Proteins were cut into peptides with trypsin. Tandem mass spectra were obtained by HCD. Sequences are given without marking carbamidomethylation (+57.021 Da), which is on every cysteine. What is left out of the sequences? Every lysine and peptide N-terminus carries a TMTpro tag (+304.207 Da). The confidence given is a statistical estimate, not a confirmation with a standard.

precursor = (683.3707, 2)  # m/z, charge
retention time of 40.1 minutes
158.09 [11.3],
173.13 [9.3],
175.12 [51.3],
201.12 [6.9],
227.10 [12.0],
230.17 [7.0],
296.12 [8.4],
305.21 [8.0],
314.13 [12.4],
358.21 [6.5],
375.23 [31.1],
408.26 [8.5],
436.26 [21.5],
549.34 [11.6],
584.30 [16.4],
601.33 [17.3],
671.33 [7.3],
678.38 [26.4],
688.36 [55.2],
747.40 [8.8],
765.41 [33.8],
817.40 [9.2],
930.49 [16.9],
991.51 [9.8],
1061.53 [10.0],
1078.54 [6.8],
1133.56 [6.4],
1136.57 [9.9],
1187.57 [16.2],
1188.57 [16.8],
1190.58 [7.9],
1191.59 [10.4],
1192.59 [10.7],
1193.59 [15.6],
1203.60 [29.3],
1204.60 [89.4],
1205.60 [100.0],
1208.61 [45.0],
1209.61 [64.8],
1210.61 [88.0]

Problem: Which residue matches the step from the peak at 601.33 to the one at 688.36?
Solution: The residue matching the gap of 87.03 is serine (S), residue mass 87.03.

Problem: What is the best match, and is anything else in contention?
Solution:
1. MLESPESLR (99%)

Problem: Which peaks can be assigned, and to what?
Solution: y1-NH3 158.09; y1 175.12; int(ESP-H2O) 296.12; whole tag 305.21; int(ESP) 314.13; y3-NH3 358.21; y3 375.23; a1 408.26; b1 436.26; b2 549.34; y5-NH3 584.30; y5 601.33; y6-NH3 671.33; b3 678.38; y6 688.36; b4-H2O 747.40; b4 765.41; y7 817.40; y8 930.49; b6 991.51; b7 1078.54

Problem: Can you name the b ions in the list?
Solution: b1, b2, b3, b4, b6 and b7.

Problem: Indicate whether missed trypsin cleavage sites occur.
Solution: No missed sites.

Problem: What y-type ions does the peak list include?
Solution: y1, y3, y5, y6, y7 and y8.